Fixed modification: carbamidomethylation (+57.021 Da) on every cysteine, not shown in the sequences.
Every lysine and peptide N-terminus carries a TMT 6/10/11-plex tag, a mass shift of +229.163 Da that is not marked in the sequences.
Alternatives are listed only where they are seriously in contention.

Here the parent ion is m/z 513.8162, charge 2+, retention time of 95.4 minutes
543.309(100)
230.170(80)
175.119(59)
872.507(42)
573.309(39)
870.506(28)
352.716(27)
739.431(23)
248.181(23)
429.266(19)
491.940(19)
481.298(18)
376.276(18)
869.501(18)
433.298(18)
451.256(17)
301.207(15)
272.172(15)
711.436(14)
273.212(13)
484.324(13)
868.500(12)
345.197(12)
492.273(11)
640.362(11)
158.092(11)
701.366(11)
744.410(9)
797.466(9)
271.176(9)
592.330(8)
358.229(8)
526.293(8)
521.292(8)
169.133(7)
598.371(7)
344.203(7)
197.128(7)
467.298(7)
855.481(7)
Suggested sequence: AQNPVLR (confidence 0.99)
Elemental formula: C42[13C]4H80N13[15N]O12
Calculated monoisotopic mass: 1025.6185 Da
Precursor mass error: -0.6 ppm
Intensity explained: 48%
Backbone bonds with an ion: 6 of 6
Order not shown by the fragments: none
Fragment ions: y1 (175.12), y4 (484.32), y5 (598.37), b1 (301.21), b2 (429.27), b3 (543.31), b4 (640.36), b5 (739.43), y1-NH3 (158.09), y2-NH3 (271.18), y4-NH3 (467.30), a1 (273.21), a5 (711.44), whole tag (230.17)

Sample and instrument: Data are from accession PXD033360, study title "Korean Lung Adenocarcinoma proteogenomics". The sample under study is from Homo sapiens. Conditions of this sample: material: lung tissue; clinical group: never-smoker lung adenocarcinoma without EGFR or ALK alteration; extract: tryptic peptides, high-pH reversed-phase fraction, global proteome; fraction: 14. Protease for the digest: trypsin. Fragmentation by HCD; spectra measured on Q Exactive.